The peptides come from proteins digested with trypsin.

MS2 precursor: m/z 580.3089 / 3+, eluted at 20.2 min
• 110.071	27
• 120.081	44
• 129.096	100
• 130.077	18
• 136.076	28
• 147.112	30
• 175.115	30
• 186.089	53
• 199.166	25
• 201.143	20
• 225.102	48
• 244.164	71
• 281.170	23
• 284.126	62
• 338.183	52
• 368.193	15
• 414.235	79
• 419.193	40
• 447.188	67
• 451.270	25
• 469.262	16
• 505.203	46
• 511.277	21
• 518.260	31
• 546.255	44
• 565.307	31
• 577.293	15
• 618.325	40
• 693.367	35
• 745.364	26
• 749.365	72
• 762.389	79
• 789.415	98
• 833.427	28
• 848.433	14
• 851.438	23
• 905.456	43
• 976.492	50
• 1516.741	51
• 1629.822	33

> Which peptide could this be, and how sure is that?
SHIINQSAVPADYVPK
How sure: almost certain

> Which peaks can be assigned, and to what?
110.071  Imm-H
136.076  Imm-Y
147.112  y1
225.102  b2
244.164  y2
284.126  internal-PAD
338.183  b3
447.188  internal-PADY
451.270  b4
546.255  internal-PADYV
565.307  b5
693.367  b6
762.389  b7-H2O
789.415  y7
833.427  b8-H2O
851.438  b8
Further peaks fit a co-eluting peptide: GQAGVM[+15.9949]GFPGPK, charge 2, m/z 581.29; its peaks: b2 186.089, y7 749.365, y8 848.433, y9 905.456, y10 976.492